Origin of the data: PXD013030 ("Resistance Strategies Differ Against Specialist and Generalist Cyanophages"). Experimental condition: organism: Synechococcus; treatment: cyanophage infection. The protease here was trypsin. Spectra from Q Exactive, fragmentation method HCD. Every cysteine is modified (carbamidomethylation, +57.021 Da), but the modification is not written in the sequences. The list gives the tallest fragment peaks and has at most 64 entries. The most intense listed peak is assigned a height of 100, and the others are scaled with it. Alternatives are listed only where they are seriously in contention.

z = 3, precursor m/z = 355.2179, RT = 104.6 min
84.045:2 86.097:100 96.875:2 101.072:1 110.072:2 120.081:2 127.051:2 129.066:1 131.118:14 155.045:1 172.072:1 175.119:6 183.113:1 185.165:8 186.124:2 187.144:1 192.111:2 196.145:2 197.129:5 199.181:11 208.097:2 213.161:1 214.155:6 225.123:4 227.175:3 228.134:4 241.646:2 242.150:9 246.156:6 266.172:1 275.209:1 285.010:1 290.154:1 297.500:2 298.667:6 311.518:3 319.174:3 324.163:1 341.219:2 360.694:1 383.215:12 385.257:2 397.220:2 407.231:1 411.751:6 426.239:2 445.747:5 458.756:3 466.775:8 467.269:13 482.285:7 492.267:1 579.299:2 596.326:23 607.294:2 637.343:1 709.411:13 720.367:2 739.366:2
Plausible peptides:
1. LQILNVHAR | 99%
PTMs: none
Elemental formula: C47H82N16O12
Error: +1.9 ppm
Share of listed intensity explained: 72%
Backbone bonds with an ion: 7 of 8
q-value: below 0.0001
Precursor neutral mass: 1062.632 Da
Ion assignments:
175.12 y1
246.16 y2
383.22 y3
192.11 y3++
482.29 y4
241.65 y4++
596.33 y5
298.67 y5++
709.41 y6
411.75 y7++
242.15 b2
579.30 y5-NH3
290.15 y5-NH3++
467.27 y8-NH3++
225.12 b2-NH3
214.16 a2
199.18 internal IL-CO
227.18 internal IL
228.13 internal LN
341.22 internal ILN
84.05 imm(Q-NH3)
86.10 imm(L/I)
101.07 imm(Q)
110.07 imm(H)